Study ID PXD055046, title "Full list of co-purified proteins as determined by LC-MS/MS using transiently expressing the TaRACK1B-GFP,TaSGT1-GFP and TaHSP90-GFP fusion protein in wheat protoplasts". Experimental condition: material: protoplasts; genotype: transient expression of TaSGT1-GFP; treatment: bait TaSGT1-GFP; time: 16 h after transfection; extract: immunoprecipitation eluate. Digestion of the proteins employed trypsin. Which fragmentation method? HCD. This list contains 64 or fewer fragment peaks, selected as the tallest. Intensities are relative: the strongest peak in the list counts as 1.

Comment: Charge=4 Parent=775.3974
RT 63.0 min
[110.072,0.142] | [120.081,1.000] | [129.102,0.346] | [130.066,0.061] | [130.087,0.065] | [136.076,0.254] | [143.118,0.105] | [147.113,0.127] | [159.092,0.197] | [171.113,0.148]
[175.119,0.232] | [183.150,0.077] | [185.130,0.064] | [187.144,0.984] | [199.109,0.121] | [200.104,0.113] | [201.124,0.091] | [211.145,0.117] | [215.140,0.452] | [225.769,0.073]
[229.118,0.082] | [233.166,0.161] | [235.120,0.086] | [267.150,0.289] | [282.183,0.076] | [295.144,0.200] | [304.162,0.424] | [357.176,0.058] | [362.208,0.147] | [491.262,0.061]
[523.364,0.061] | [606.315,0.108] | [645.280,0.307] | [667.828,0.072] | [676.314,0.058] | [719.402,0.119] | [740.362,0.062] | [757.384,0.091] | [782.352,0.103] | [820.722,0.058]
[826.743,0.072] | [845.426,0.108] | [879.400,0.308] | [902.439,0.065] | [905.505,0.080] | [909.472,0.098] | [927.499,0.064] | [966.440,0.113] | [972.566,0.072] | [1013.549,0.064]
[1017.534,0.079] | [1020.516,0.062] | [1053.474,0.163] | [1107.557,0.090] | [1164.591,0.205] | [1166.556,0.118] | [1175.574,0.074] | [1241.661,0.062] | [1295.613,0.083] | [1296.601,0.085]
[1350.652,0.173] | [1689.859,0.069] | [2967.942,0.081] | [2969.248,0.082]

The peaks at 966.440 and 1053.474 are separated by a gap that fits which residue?
A residue mass of 87.032, that of serine (S), matches the observed gap of 87.034.

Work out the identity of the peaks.
ion	m/z
imm(F)	120.081
a2	187.144
b2	215.140
y2	304.162
y7	879.400
y5	645.280
internal-FF-CO	267.150
y1	175.119
internal-FF	295.144
y9	1053.474
b3	362.208
imm(H)	110.072
y10	1166.556
internal-PL	211.145
y8	966.440
y15^2	845.426
y6	782.352
y16^2	909.472
internal-LS	201.124
internal-PH	235.120
internal-PL-CO	183.150
internal-PLA	282.183
y15	1689.859
internal-LA	185.130
y13^2	740.362
b4-H2O	491.262
internal-LQD	357.176

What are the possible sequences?
TLFFLQDDSTLKPLAIELSSPHPEDER
Match probability: 0.99

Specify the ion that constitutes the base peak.
Peak at m/z 120.081, assigned imm(F): the immonium ion of phenylalanine.